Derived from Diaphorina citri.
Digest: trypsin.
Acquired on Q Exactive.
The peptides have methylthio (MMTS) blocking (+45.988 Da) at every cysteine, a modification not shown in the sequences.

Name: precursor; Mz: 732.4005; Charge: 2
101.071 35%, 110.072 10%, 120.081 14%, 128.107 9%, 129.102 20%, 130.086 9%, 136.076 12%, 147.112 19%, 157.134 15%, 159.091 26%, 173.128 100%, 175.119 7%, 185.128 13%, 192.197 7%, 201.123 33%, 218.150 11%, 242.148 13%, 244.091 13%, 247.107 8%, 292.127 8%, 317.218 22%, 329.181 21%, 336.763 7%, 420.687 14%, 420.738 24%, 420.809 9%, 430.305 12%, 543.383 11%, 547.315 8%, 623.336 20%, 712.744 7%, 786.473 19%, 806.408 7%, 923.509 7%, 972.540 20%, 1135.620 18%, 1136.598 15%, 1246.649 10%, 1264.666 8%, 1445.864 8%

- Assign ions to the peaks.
  173.128,a2
101.071,Imm-Q
201.123,b2
159.091,Imm-W
317.218,y3
329.181,b3
623.336,y10-H2O^2
972.540,y8
129.102,y1-H2O
147.112,y1
786.473,y7
1135.620,y9
244.091,int(NE)
242.148,int(IQ)
136.076,Imm-Y
430.305,y4
543.383,y5
1246.649,y10-NH3
130.086,y1-NH3
292.127,int(QY)

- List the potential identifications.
  SIQYWNELLGLK 99%

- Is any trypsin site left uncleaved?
  There are none.

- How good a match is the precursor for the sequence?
  The calculated m/z comes out at 732.3983, for an error of +3.0 ppm.